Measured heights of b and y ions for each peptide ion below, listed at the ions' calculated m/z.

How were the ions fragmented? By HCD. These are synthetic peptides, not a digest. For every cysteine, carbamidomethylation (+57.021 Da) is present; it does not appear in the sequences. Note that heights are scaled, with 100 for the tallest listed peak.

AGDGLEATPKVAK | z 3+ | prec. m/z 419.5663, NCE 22
129.0659 23 b2
147.1128 3 y1
218.1499 2 y2
244.0928 9 b3
271.6867 2 y5^2
301.1143 2 b4
322.2105 1 y6^2
357.7291 3 y7^2
422.2504 14 y8^2
478.7924 9 y9^2
507.3031 35 y10^2
542.3661 10 y5
543.2409 2 b6
564.8166 74 y11^2
593.3273 100 y12^2
643.4138 6 y6
714.4509 11 y7
843.4935 12 y8

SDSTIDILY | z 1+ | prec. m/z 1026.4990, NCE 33
203.0663 34 b2
290.0983 19 b3
295.1652 18 y2
391.1460 38 b4
504.2300 27 b5
619.2570 100 b6
732.3410 32 b7
845.4251 5 b8

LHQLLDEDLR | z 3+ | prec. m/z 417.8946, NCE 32
175.1190 25 y1
251.1503 46 b2
288.2030 100 y2
379.2088 82 b3
403.2299 24 y3
492.2929 41 b4
532.2725 23 y4
605.3770 3 b5
647.2995 62 y5
720.4039 2 b6
760.3835 3 y6

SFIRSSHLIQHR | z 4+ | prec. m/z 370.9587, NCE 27
156.5926 1 y2^2
175.1190 24 y1
220.6219 1 y3^2
235.1077 6 b2
268.4927 2 y6^3
277.1639 32 y4^2
312.1779 19 y2
333.7059 21 y5^2
378.5477 7 y9^3
402.2354 4 y6^2
408.2116 10 b7^2
416.2424 100 y10^3
440.2365 58 y3
464.7536 4 b8^2
465.2652 59 y11^3
489.2674 4 y8^2
521.2957 2 b9^2
553.3205 66 y4
567.3180 1 y9^2
591.3250 6 b5
666.4045 25 y5
678.3569 4 b6
815.4158 5 b7

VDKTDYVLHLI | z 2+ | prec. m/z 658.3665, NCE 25
132.1019 2 y1
215.1026 7 b2
245.1860 17 y2
343.1976 16 b3
382.2449 26 y3
444.2453 10 b4
495.3289 16 y4
536.2771 100 b9^2
551.3188 58 y9^2
559.2722 10 b5
592.8192 87 b10^2
594.3973 7 y5
608.8323 36 y10^2
722.3356 6 b6
757.4607 9 y6
821.4039 9 b7
872.4876 15 y7
934.4880 26 b8
973.5353 35 y8
1071.5470 14 b9
1101.6302 6 y9
1216.6572 3 y10

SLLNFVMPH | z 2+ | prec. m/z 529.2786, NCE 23
156.0768 13 y1
201.1234 90 b2
253.1295 56 y2
314.2074 36 b3
372.6785 3 y6^2
384.1700 54 y3
428.2504 17 b4
429.2206 50 y7^2
483.2384 53 y4
485.7626 4 y8^2
575.3188 20 b5
630.3068 53 y5
674.3872 14 b6
744.3497 100 y6
857.4338 85 y7